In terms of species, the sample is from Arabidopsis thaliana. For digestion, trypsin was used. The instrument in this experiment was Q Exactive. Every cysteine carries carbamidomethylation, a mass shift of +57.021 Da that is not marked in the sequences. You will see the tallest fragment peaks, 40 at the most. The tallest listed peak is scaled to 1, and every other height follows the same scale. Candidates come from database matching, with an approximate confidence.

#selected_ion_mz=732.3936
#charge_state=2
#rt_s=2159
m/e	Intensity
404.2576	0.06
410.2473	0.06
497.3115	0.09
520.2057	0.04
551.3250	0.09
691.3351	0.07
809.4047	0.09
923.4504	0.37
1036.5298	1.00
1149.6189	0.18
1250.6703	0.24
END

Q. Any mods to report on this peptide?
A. No reportable modification.

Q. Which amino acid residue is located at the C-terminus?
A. Lysine, K.

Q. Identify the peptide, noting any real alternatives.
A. VNTILNEEFVASK
Posterior probability: 99%
Other contenders: none close

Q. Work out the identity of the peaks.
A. 404.2576: y4, 410.2473: b4-H2O, 520.2057: int. NEEF, 551.3250: y5, 809.4047: y7, 923.4504: y8, 1036.5298: y9, 1149.6189: y10, 1250.6703: y11

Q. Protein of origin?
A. 2-oxoglutarate dehydrogenase, mitochondrial (At3g55410, F4IWV2), residues 550 to 562 (not unique: other genes encoding it, 2).

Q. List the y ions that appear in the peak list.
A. y4, y5, y7, y8, y9, y10 and y11.

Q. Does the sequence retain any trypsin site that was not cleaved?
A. Count: 0.